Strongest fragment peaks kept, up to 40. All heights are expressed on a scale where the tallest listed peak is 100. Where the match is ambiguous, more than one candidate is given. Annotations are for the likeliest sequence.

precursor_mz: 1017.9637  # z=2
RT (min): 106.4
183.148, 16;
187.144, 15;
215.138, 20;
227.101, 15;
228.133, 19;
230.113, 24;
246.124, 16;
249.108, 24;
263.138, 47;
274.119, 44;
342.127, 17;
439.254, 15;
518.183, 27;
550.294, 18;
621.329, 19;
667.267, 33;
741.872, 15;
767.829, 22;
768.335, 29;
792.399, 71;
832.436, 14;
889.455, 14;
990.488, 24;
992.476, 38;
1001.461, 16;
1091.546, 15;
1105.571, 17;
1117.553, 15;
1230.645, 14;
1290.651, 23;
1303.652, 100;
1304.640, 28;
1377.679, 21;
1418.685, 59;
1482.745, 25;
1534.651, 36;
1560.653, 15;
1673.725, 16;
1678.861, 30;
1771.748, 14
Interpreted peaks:
y11	1303.652
y12	1418.685
b2	274.119
y8	992.476
b4	518.183
y9	1105.571
a2	246.124
y7	832.436
Peptide candidates:
1. SWEDVDPTIC(+57.02)SLDEQLK - 0.90
Chemical formula: C87H135N21O33S | Calculated monoisotopic mass: 2033.9252 Da | Error: -6.1 ppm | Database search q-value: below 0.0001 | Observed mass: 2033.913 Da | Residues whose order the peaks leave open: S1-W2, E3-D4, P7-T8, S11-K17

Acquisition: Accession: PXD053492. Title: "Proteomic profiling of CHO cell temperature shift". Origin (species): Cricetulus griseus. The peptides come from proteins digested with trypsin. Acquisition details: instrument Orbitrap Eclipse, fragmentation HCD.